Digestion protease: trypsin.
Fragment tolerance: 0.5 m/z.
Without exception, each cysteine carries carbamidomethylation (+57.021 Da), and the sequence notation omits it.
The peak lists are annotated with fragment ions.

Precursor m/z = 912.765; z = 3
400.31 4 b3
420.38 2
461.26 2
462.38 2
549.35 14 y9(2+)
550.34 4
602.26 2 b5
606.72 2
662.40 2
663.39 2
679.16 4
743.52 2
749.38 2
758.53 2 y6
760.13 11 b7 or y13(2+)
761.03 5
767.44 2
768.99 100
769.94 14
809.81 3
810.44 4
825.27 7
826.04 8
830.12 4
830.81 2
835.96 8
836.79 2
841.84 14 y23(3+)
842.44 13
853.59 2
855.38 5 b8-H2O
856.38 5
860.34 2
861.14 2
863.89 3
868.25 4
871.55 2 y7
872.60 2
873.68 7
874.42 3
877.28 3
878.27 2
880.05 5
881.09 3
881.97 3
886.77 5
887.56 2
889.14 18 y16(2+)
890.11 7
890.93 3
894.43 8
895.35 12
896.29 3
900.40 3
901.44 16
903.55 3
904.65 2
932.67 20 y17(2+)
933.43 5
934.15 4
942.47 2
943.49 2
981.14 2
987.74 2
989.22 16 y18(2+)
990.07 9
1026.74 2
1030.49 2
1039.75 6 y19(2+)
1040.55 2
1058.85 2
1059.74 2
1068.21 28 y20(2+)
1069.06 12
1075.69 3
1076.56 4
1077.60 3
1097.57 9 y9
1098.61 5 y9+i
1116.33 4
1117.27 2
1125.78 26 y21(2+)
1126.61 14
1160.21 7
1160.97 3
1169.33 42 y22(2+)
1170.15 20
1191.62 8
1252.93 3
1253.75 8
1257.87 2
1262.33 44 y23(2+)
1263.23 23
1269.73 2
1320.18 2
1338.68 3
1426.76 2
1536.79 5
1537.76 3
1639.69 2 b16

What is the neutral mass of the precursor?
(m/z − 1.00728) × 3 = 2735.273 Da.

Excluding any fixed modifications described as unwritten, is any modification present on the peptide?
Nope.

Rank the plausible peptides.
VNWSDGTISGTVYSGDPELTHLMEK 0.99

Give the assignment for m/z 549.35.
The ion observed at m/z 549.35 is y9(2+). It represents the last 9 residues (PELTHLMEK), charge 2+.

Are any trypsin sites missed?
Missed cleavages: none.

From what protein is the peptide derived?
sphinganine-1-phosphate aldolase (A0A8W8JTJ1), residues 131 to 155 (not unique: other genes encoding it, 2).

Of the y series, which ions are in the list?
y6, y7, y9, y16, y17, y18, y19, y20, y21, y22 and y23.